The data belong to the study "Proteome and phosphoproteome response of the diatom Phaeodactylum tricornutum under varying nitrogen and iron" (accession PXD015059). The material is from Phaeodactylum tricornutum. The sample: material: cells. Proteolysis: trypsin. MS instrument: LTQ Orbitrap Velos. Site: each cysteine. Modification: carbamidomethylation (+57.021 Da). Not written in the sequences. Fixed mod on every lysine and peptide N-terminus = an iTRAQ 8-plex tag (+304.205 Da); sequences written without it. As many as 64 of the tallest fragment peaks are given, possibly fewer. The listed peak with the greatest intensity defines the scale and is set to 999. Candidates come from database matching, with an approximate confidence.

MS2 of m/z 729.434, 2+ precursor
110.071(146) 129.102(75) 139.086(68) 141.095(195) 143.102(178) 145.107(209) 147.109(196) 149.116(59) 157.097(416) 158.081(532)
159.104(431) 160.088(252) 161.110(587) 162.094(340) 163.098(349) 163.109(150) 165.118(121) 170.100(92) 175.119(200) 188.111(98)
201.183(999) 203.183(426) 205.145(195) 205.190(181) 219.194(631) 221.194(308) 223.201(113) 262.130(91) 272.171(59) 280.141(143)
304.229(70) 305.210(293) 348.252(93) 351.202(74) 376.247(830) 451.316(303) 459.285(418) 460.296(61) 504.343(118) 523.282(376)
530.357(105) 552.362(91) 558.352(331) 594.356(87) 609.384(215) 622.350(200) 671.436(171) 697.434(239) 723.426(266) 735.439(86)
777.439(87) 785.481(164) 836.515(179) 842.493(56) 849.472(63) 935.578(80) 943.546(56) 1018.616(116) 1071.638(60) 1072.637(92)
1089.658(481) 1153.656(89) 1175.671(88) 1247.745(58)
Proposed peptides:
* AM(ox)VLNGTK [secure, 99%]
Mods: oxidation on M2
Elemental formula: C49[13C]14H112N16[15N]2O18S
Calculated monoisotopic mass: 1456.8533 Da
Matched intensity: 34%
Backbone bonds with an ion: 7 of 7
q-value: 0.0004
Species: Phaeodactylum tricornutum
Measured neutral mass: 1456.853 Da
Residues whose order the peaks leave open: none
Matched peaks: 376.247 (b1), 459.285 (y6-H2O++), 523.282 (b2), 558.352 (b3-CH4SO), 451.316 (y1), 305.210 (cleaved tag), 723.426 (y4), 697.434 (p-CH4SO++), 609.384 (y3), 622.350 (b3), 836.515 (y5), 671.436 (b4-CH4SO), 785.481 (b5-CH4SO), 1018.616 (y7-CH4SO), 348.252 (a1), 552.362 (y2), 594.356 (a3), 735.439 (b4), 935.578 (y6), 849.472 (b5), 842.493 (b6-CH4SO), 943.546 (b7-CH4SO)